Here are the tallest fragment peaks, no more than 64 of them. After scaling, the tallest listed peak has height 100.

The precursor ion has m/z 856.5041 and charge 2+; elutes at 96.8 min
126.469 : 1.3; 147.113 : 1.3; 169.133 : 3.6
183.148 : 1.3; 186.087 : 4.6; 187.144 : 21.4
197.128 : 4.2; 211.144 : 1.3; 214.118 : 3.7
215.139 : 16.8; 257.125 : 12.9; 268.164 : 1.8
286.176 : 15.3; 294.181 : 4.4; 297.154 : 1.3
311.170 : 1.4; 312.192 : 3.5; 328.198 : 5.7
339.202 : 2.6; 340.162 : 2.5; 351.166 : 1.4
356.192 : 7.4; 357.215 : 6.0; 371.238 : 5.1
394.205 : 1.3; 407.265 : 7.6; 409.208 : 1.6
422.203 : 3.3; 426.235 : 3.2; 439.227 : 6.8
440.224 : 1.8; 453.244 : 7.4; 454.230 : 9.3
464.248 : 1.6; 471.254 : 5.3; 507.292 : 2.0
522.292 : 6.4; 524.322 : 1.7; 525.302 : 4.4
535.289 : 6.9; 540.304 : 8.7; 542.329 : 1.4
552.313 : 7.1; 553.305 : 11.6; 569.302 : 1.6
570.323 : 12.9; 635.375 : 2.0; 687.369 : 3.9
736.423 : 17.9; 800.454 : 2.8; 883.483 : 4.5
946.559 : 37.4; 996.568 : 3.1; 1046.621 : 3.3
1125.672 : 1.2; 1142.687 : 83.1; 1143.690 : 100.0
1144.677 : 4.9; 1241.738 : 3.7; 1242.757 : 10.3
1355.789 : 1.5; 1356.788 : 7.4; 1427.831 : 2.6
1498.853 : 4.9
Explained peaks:
* 147.11 = y1
* 183.15 = int PI-CO
* 186.09 = int AN
* 187.14 = a2
* 197.13 = b2-H2O
* 211.14 = int PI
* 214.12 = int NV
* 215.14 = b2
* 257.13 = int AAN
* 268.16 = b3-H2O
* 286.18 = b3
* 294.18 = int PVP
* 311.17 = int NVP
* 312.19 = int PIT
* 339.20 = b4-H2O
* 356.19 = int AANV
* 357.22 = b4
* 407.27 = y3
* 453.24 = b5-H2O
* 454.23 = b5-NH3
* 471.25 = b5
* 522.29 = y4
* 540.30 = int PITLD
* 542.33 = a6
* 552.31 = b6-H2O
* 570.32 = b6
* 635.38 = y5
* 687.37 = int PITLDF
* 736.42 = y6
* 946.56 = y8
* 1142.69 = y10
* 1143.69 = y10 13C
* 1241.74 = y11
* 1355.79 = y12
Sequence: TIAANVPVPITLDFLK (prob. 0.98)
Mass error: +1.0 ppm
Matched intensity: 79%
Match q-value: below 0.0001
Protein: Amine oxidase domain-containing protein (SMACR_03182, A0A8S9A187)
Residues: 492-507
Organism: Sordaria macrospora

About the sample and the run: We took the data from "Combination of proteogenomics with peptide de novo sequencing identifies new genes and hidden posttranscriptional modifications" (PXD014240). Sample species: Sordaria macrospora. Conditions of this sample: strain: R19027 (wild type); genotype: wild type; genome: PRJNA391581; material: mycelium; time: 7 days; medium: BMM liquid medium; method: trypsin digestion, pH 8. Protease used: trypsin.